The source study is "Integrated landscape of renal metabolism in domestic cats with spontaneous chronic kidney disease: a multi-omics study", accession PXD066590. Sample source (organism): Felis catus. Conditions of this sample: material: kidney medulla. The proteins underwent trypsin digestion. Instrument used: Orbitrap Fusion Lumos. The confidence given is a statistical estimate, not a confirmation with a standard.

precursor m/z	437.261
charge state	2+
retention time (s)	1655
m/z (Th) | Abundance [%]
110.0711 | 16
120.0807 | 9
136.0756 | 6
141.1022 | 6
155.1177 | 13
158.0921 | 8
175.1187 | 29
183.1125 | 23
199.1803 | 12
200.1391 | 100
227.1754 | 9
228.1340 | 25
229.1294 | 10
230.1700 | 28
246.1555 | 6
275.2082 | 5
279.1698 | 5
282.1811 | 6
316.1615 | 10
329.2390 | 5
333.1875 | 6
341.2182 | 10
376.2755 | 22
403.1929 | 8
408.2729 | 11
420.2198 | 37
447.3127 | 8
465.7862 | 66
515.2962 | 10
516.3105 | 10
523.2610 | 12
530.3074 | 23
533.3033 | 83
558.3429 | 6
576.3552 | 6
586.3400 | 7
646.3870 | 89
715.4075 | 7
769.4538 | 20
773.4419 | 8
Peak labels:
| m/z | ion |
|---|---|
| 175.1187 | y1 |
| 246.1555 | y2 |
| 333.1875 | y3 |
| 420.2198 | y4 |
| 533.3033 | y5 |
| 646.3870 | y6 |
| 228.1340 | b2 |
| 341.2182 | b3 |
| 158.0921 | y1-NH3 |
| 229.1294 | y2-NH3 |
| 316.1615 | y3-NH3 |
| 403.1929 | y4-NH3 |
| 515.2962 | y5-H2O |
| 200.1391 | a2 |
| 199.1803 | int. LI-CO |
| 227.1754 | int. LI |
Proposed peptides:
* NLILSSAR	99%
Modified residues: none | Elemental formula: C37H68N12O12 | Explained intensity: 58% | Bond coverage: 6 of 7 | Source protein: Transketolase (TKT, A0ABI7YVR3) | Residues: 606-613 | Observed mass: 872.507 Da